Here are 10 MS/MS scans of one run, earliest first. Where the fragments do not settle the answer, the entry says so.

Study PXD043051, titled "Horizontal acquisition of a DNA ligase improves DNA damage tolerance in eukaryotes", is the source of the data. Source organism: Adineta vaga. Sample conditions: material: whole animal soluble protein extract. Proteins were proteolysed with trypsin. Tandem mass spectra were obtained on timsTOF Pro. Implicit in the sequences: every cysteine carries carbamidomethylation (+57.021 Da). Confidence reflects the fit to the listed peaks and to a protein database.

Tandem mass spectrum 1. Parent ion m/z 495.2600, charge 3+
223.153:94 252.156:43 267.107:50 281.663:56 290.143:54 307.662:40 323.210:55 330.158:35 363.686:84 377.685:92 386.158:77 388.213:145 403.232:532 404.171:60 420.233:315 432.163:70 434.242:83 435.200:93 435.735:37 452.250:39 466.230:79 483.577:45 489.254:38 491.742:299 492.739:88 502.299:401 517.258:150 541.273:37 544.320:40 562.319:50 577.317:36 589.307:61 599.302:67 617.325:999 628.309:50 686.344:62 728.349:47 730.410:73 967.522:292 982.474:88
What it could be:
#1 LHHEPGT(-18.01)LDVIDR [0.85]
#2 something else [0.15]
Matched peaks: 617.325 is y5 | 403.232 is y3 | 502.299 is y4 | 491.742 is b9^2+ | 967.522 is y9 | 517.258 is b4 | 388.213 is b3 | 223.153 is a2 | 377.685 is b7^2+ | 982.474 is b9 | 466.230 is int(PGT(-18.01)LD) | 386.158 is int(HHE-H2O) | 730.410 is y6 | 404.171 is int(HHE) | 290.143 is y2 | 267.107 is int(HE) | 307.662 is b5^2+ | 489.254 is precursor-H2O^3+ | 435.735 is y8^2+ | 541.273 is b10^2+

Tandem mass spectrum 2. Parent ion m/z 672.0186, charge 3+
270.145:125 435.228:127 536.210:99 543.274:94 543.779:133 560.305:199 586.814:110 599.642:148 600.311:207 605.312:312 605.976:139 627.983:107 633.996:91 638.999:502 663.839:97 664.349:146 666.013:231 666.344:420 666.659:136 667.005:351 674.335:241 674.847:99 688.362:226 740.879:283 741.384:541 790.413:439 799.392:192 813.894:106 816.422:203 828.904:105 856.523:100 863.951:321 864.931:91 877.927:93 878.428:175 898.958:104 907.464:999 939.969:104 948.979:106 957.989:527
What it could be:
#1 VTSFVHRD(+14.02)ELQQGDQLK [0.40]
#2 VTSFVHRDE(+14.02)LQQGDQLK [0.25]
#3 VTSFVHR(+14.02)DELQQGDQLK [0.20]
The peaks do not settle the modification site.
Matched peaks for the leading candidate: 907.464 is y15^2+ | 957.989 is y16^2+ | 790.413 is y13^2+ | 666.344 is precursor-NH3^3+ | 863.951 is y14^2+ | 605.312 is y15^3+ | 740.879 is y12^2+ | 666.013 is precursor-H2O^3+ | 688.362 is y6 | 816.422 is y7 | 560.305 is y5 | 799.392 is y7-NH3 | 878.428 is b15^2+ iso1 | 435.228 is b4 | 270.145 is b3-H2O | 948.979 is y16-H2O^2+ | 813.894 is b14^2+ | 898.958 is y15-NH3^2+ | 663.839 is b11^2+ | 543.274 is b9^2+ | 877.927 is b15^2+

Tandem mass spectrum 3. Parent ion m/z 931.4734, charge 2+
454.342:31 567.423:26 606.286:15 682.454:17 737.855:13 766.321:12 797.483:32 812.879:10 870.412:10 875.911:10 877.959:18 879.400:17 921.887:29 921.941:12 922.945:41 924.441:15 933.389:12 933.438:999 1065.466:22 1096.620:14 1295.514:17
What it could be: unassigned

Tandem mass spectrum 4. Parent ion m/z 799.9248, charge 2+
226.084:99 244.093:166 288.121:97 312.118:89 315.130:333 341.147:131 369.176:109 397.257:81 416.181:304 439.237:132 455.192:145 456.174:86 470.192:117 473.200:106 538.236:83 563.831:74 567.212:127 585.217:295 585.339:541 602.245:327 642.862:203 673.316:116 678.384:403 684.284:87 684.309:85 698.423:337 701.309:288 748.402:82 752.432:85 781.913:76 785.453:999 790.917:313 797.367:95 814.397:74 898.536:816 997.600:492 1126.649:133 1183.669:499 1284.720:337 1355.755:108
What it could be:
#1 NEATGEVLSLQGHLK isolated at M+3 [0.90]
#2 NEATGEVLSLQ(+0.98)GHLK isolated at M+2 [0.10]
The 1 Da shift has two readings: isotope or deamidation.
Matched peaks for the leading candidate: 315.130 is b3 | 602.245 is b6 | 416.181 is b4 | 585.217 is b6-NH3 | 701.309 is b7 | 244.093 is b2 | 455.192 is b5-H2O | 673.316 is a7 | 473.200 is b5 | 226.084 is b2-H2O | 288.121 is int(TGE) | 797.367 is b8-NH3 | 684.284 is b7-NH3 | 456.174 is b5-NH3 | 397.257 is y3 | 814.397 is b8

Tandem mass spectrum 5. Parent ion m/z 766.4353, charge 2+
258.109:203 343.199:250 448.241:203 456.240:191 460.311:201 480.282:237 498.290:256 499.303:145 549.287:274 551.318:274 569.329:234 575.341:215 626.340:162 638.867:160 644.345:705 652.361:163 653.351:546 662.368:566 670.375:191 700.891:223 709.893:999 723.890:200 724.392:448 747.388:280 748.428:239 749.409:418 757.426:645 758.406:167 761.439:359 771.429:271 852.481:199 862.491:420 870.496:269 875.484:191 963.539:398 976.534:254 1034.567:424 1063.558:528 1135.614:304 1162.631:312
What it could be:
#1 LLT(-18.01)STATTVITTEAK [0.55]
#2 LLTS(-18.01)TATTVITTEAK [0.30]
#3 something else [0.15]
The peaks do not settle the modification site.
Matched peaks for the leading candidate: 709.893 is y14^2+ | 644.345 is y13-H2O^2+ | 757.426 is precursor-H2O^2+ | 662.368 is y6 | 653.351 is y13^2+ | 1034.567 is y10 | 862.491 is y8 | 963.539 is y9 | 761.439 is y7 | 1135.614 is y11 | 551.318 is b6-H2O | 549.287 is y5 | 771.429 is b8 | 870.496 is b9 | 498.290 is b5 | 480.282 is b5-H2O | 569.329 is b6 | 700.891 is y14-H2O^2+ | 448.241 is y4 | 852.481 is b9-H2O | 670.375 is b7 | 652.361 is b7-H2O

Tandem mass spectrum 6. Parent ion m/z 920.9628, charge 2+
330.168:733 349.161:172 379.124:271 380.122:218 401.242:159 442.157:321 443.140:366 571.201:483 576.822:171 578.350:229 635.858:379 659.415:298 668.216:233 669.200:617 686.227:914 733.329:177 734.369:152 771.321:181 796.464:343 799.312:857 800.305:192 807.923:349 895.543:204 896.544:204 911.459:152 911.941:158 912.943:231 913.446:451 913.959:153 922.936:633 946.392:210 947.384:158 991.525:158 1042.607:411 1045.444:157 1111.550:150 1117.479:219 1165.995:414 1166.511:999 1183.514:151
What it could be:
#1 (-18.01)-EDTNEDIFVHQTAIVK [0.75]
#2 something else [0.25]
Matched peaks: 686.227 is b6 | 799.312 is b7 | 669.200 is b6-NH3 | 571.201 is b5 | 1042.607 is y9 | 635.858 is y11^2+ | 807.923 is y14^2+ | 796.464 is y7 | 442.157 is b4 | 659.415 is y6 | 668.216 is b6-H2O | 578.350 is y10^2+ | 946.392 is b8 | 895.543 is y8 | 896.544 is y8 iso1 | 771.321 is a7 | 733.329 is b13-NH3^2+ | 911.941 is precursor-H2O^2+ | 1045.444 is b9

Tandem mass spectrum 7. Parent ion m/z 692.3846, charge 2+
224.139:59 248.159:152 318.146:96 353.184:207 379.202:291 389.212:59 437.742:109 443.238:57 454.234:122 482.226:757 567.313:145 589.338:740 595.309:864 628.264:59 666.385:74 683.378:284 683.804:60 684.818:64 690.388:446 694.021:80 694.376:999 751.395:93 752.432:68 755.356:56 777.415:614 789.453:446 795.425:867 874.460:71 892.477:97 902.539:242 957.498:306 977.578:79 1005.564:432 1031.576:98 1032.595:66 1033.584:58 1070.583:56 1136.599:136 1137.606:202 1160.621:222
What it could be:
#1 QLE(-18.01)EIVTPIMTK [0.30]
#2 something else [0.70]
Matched peaks: 694.376 is b6 | 795.425 is b7 | 595.309 is b5 | 482.226 is b4 | 589.338 is y5 | 777.415 is b7-H2O | 789.453 is y7 | 690.388 is y6 | 1005.564 is b9 | 379.202 is y3 | 683.378 is precursor-H2O^2+ | 902.539 is y8 | 353.184 is b3 | 248.159 is y2 | 567.313 is a5 | 1136.599 is b10 | 1031.576 is y9 | 892.477 is b8 | 666.385 is a6 | 874.460 is b8-H2O | 224.139 is b2-H2O

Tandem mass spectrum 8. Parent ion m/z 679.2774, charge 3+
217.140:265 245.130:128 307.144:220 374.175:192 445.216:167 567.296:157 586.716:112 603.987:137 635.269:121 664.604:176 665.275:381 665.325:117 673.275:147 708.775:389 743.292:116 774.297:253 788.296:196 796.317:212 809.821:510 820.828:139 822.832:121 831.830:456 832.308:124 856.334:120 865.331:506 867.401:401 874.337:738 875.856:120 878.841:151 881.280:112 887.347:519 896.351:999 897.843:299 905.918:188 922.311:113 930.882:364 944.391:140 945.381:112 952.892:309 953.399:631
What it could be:
#1 MLEAMTMAEHEGNIFCK and an aluminium ion in place of three protons (+23.958 Da), position not fixed by the fragments [0.90]
Matched peaks: 896.351 is y15^2+ | 953.399 is y16^2+ iso1 | 887.347 is y15-H2O^2+ | 831.830 is y14^2+ | 867.401 is y7 | 952.892 is y16^2+ | 217.140 is a2 | 307.144 is y2 | 796.317 is y13^2+ | 374.175 is b3 | 445.216 is b4 | 567.296 is y4 | 673.275 is precursor-H2O^3+ | 944.391 is y16-NH3^2+ | 245.130 is b2 | 822.832 is y14-H2O^2+ | 856.334 is b15-H2O^2+ | 945.381 is b16^2+

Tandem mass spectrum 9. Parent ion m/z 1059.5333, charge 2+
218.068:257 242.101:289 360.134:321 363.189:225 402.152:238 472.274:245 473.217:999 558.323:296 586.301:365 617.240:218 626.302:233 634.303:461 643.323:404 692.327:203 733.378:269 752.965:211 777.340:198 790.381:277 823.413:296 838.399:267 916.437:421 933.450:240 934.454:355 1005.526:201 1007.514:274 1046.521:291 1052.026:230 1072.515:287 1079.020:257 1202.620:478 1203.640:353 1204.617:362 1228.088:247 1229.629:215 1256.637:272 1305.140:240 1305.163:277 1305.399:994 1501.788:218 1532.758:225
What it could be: no confident match

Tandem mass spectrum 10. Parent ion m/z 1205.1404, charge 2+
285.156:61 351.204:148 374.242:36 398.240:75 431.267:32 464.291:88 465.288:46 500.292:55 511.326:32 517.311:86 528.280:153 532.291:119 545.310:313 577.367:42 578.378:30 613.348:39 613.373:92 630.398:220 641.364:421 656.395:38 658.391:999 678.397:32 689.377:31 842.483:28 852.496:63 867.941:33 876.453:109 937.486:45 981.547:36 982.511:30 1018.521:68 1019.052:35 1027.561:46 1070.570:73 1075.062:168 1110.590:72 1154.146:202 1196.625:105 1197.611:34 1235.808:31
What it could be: unknown